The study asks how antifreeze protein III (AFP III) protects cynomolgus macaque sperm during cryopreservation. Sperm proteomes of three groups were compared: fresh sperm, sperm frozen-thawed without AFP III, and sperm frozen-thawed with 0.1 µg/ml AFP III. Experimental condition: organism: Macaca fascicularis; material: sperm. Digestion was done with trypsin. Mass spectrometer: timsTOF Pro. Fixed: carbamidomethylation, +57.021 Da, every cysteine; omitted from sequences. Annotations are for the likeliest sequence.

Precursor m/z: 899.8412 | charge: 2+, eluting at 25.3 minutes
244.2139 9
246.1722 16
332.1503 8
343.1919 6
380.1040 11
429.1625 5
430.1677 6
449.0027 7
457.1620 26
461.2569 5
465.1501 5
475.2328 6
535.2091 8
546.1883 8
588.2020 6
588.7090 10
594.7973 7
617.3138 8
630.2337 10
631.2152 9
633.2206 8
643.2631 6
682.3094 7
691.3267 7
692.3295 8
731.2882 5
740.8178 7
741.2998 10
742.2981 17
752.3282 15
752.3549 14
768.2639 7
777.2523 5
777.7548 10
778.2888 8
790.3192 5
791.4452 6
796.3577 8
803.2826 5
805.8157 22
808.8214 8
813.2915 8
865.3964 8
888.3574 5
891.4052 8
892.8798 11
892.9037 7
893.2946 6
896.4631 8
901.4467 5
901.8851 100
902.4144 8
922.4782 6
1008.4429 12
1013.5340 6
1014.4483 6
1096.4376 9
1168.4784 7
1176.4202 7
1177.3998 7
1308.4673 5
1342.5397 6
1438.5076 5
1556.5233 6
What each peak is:
  343.1919 y3-18
  457.1620 b4
  588.7090 b10^2
  731.2882 y12-18^2
  752.3282 y6
  768.2639 b13-18^2
  805.8157 y13^2
  1008.4429 y8
  1168.4784 y9
  1176.4202 b10
  1342.5397 y11
  1438.5076 b12
Best match: GMMHSSCQQEMMDVK
Estimated probability: 0.99
PTMs: only the fixed ones
Molecular formula: C69H115N21O25S5
Calculated mass: 1797.6977 Da
Precursor neutral mass: 1797.668 Da
Specificity: one end was not made by the enzyme
Residues the ladder does not order: G1-M2, M3-H4, D13-K15